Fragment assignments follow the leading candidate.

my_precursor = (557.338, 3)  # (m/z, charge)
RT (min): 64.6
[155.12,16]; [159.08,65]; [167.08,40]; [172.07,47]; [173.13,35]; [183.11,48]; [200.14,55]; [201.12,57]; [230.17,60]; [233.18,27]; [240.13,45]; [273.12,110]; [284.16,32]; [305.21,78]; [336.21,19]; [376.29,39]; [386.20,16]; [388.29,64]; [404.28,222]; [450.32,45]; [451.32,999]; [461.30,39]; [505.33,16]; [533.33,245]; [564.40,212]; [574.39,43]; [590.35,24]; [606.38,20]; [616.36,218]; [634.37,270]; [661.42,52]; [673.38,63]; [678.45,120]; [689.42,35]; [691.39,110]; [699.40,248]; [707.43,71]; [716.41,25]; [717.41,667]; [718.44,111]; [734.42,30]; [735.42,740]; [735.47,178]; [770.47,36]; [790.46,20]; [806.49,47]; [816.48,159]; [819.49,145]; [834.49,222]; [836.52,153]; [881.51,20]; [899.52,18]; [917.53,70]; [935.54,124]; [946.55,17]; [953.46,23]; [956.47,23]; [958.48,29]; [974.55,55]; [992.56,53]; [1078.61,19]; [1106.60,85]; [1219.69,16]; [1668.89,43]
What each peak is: 451.32 is y1, 735.42 is b4, 717.41 is b4-H2O, 634.37 is b3, 533.33 is b2, 834.49 is b5, 404.28 is b1, 616.36 is b3-H2O, 564.40 is y2, 735.47 is y4, 816.48 is b5-H2O, 836.52 is y5, 819.49 is y5-NH3, 935.54 is b6, 678.45 is y3, 718.44 is y4-NH3, 273.12 is internal TGN, 1106.60 is b8, 305.21 is tag ion, 707.43 is a4, 917.53 is b6-H2O, 159.08 is internal TG, 201.12 is internal TV, 974.55 is b7-H2O, 992.56 is b7, 661.42 is y3-NH3, 183.11 is internal TV-H2O, 806.49 is a5, 172.07 is internal GN, 376.29 is a1, 173.13 is internal TV-CO, 606.38 is a3, 1078.61 is a8, 505.33 is a2, 386.20 is internal TGNI, 1219.69 is b9
Leading candidate: [TMTpro]-VETTVTGNIK[TMTpro]
Reliability: very strong, 99%
Runners-up: none
Elemental formula: C61[13C]14H130N14[15N]4O23 | Explained intensity: 82% | Bonds covered: 9 of 9 | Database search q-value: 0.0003 | From protein: G protein-regulated inducer of neurite outgrowth 1 (Gprin1, A0A8I6AJM0) | Location: 391-400 | Protein's organism: Rattus norvegicus | Neutral mass: 1668.992 Da | Residues the ladder does not order: none

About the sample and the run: Sample organism: Rattus norvegicus. Digest: trypsin. The mass spectrometer was Q Exactive HF.